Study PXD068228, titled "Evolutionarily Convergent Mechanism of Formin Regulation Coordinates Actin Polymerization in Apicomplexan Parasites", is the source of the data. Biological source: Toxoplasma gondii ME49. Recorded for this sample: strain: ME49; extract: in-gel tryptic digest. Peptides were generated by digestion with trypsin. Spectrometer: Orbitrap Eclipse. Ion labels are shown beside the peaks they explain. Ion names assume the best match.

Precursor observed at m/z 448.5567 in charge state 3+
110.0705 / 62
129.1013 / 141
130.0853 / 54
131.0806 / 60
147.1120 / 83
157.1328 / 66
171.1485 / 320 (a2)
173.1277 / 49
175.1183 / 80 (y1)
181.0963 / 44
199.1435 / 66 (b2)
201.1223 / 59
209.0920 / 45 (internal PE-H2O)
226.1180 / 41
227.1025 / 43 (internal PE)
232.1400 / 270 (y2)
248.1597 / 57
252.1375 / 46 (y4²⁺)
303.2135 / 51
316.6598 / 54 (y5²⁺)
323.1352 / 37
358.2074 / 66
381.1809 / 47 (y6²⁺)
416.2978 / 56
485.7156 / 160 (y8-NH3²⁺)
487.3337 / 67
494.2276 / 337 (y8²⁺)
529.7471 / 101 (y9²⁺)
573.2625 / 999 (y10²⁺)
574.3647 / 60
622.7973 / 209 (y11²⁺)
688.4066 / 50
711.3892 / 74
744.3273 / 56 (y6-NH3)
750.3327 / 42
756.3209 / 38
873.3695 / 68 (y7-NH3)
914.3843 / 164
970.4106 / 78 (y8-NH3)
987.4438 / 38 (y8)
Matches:
  VVSAPEEERDGR [99%]
Modifications: none
Molecular formula: C54H90N18O22
Matched intensity: 68%
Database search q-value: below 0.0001
Source protein: Eukaryotic translation initiation factor, putative (TGME49_257350, A0A125YZL1)
Precursor neutral mass: 1342.648 Da
Order not fixed by the main ion series: P5-E6, R9-D10